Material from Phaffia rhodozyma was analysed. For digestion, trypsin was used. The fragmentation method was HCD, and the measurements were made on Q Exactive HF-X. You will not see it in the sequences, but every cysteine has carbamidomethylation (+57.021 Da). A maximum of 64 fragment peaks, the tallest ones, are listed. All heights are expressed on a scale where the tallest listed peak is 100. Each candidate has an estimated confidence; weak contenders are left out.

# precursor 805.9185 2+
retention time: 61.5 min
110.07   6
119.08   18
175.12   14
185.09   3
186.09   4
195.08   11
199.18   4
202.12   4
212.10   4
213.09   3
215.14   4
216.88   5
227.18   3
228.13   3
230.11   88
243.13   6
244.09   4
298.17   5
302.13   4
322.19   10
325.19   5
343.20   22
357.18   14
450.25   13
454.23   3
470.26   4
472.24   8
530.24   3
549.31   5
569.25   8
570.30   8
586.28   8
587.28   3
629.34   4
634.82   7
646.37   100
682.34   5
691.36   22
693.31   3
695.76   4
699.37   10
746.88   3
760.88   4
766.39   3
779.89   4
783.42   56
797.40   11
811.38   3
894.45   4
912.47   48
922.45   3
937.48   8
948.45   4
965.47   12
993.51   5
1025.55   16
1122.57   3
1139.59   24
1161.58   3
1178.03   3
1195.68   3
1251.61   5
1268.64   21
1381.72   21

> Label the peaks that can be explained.
y1	175.12
y2	322.19
y3	450.25
y4	549.31
y5	646.37
y6	783.42
y7	912.47
y8	1025.55
y9	1139.59
y9^2	570.30
y10	1268.64
y10^2	634.82
y11	1381.72
y11^2	691.36
b2	230.11
b3	343.20
b4	472.24
b5	586.28
b6	699.37
b8	965.47
b10	1161.58
y5-NH3	629.34
y7-H2O	894.45
y9-NH3	1122.57
y10-NH3	1251.61
y12-NH3^2	746.88
b2-H2O	212.10
b2-NH3	213.09
b3-H2O	325.19
b4-H2O	454.23
b5-NH3	569.25
b6-NH3	682.34
b7-NH3	811.38
b8-NH3	948.45
a2	202.12
a8	937.48
precursor-NH3^2	797.40
int(LE-CO)	215.14
int(NI)	228.13
int(LE)	243.13
int(EN)	244.09
int(LEN)	357.18
int(LENI)	470.26
imm. H	110.07

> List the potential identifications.
TQLENIEHPVQFR [near certain, 99%]

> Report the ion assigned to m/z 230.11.
Peak at m/z 230.11, assigned b2: the first 2 residues (TQ), charge 1+.